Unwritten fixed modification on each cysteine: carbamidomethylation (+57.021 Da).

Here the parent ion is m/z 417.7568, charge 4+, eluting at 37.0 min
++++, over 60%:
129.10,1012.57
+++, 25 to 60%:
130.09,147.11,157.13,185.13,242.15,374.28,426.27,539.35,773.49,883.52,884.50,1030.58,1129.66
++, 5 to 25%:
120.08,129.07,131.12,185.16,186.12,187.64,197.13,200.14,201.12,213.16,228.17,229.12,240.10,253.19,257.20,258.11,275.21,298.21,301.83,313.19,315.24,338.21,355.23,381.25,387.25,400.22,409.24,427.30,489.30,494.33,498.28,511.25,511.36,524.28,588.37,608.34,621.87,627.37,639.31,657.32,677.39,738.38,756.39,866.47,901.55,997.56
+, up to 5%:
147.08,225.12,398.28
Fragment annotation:
147.11: y1 +K
275.21: y2 +K
374.28: y3 +V
187.64: y3++
489.30: y4 +D
588.37: y5 +V
773.49: y7 +GK
387.25: y7++
901.55: y8 +Q
1030.58: y9 +E
1129.66: y10 +V
621.87: y11++ +L
185.13: b2 +LA
298.21: b3 +I
426.27: b4 +Q
539.35: b5 +L
129.10: y1-H2O
130.09: y1-NH3
257.20: y2-H2O
1012.57: y9-H2O
677.39: y12-NH3++
409.24: b4-NH3
157.13: a2
398.28: a4
511.36: a5
185.16: int. LV-CO
186.12: int. GK
201.12: int. VE-CO
213.16: int. LV
228.17: int. KV
229.12: int. VE
240.10: int. EQ-H2O
242.15: int. IQ
258.11: int. EQ
313.19: int. AIQ
355.23: int. IQL
400.22: int. GKVD
Interpretation: LAIQLVEQGKVDVKK, probability 99%
Modified residues: none
Formula: C75H134N20O22
Monoisotopic mass: 1666.9982 Da
Error: -0.0 ppm
Share of listed intensity explained: 75%
Bonds covered: 12 of 14
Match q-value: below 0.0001
Source protein: L-arabinitol 4-dehydrogenase (SMACR_01577, A0A8S9A1I1)
Taxon: Sordaria macrospora
Order taken from the database: L1-A2, G9-K10

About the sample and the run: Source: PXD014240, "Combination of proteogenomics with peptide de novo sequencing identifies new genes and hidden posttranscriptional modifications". The material is from Sordaria macrospora. Digestion protease: trypsin.